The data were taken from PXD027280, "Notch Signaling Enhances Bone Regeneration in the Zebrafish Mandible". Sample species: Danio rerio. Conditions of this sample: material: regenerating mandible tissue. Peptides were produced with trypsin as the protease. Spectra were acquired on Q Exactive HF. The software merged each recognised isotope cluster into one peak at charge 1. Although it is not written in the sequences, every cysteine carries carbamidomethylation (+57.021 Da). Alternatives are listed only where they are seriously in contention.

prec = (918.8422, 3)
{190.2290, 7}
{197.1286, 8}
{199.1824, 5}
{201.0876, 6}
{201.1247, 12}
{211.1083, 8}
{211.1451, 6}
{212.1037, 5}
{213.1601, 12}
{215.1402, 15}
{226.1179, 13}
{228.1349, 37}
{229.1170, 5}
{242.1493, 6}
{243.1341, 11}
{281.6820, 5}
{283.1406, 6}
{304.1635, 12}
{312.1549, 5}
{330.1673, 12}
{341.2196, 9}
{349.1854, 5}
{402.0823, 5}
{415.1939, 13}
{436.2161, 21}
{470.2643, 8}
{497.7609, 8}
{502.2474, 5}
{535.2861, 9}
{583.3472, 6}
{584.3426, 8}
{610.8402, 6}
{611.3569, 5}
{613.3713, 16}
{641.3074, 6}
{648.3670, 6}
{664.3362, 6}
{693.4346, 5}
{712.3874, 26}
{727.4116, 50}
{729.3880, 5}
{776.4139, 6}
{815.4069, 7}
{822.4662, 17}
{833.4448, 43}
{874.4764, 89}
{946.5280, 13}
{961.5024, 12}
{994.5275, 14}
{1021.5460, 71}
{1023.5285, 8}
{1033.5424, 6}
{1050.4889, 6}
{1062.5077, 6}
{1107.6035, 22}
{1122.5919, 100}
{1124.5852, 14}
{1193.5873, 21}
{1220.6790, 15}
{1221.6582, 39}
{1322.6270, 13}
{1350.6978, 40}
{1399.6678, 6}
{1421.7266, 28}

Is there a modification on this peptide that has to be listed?
Modifications to report: none.

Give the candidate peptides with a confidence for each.
VQLELEPQGLLLAEVTFFNPVIER, firm, 99%

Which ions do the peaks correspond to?
197.1286: int. PV, 201.0876: int. AE, 201.1247: int. VT, 211.1083: b2-NH3, 212.1037: int. NP, 213.1601: int. VI, 215.1402: int. LE-CO, 226.1179: int. PQ, 228.1349: b2, 229.1170: int. EV, 242.1493: int. QL, 243.1341: int. LE, 283.1406: int. PQG, 304.1635: y2, 312.1549: int. EVT-H2O, 330.1673: int. EVT, 341.2196: b3, 470.2643: b4, 583.3472: b5, 613.3713: y5, 712.3874: b6, 727.4116: y6, 874.4764: y7, 994.5275: b9, 1021.5460: y8, 1107.6035: b10, 1122.5919: y9, 1220.6790: b11, 1221.6582: y10, 1350.6978: y11, 1421.7266: y12

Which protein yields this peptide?
protein kinase C (pkn1a, A0A8M2B6W9), residues 476 to 499.